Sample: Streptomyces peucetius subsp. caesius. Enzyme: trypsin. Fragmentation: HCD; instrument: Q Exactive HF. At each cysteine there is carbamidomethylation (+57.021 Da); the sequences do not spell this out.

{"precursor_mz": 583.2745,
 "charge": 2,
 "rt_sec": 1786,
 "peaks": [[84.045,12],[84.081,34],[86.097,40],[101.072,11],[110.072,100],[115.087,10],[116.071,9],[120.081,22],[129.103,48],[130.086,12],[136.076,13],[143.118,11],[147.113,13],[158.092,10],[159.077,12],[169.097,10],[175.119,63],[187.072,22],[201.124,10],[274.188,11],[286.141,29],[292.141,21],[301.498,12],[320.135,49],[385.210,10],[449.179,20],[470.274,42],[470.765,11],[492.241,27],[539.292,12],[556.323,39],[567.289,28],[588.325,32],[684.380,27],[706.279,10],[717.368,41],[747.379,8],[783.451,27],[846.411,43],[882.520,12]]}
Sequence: (-17.03)-QAHEEGAWVR (confidence 0.99)
Chemical formula: C51H72N16O16
Precursor mass error: +2.8 ppm
Explained intensity: 50%
Cleavages seen: 7 of 9
Residues whose order the peaks leave open: Q1-A2, G6-A7
Annotation: imm. H at 110.072; y1 at 175.119; b3 at 320.135; y7 at 846.411; y6 at 717.368; y5 at 588.325; y8^2+ at 492.241; internal-EG at 187.072; a3 at 292.141; b4 at 449.179; internal-EG-CO at 159.077; a1 at 84.045; imm. Q at 101.072; y2 at 274.188; b7 at 706.279; y1-NH3 at 158.092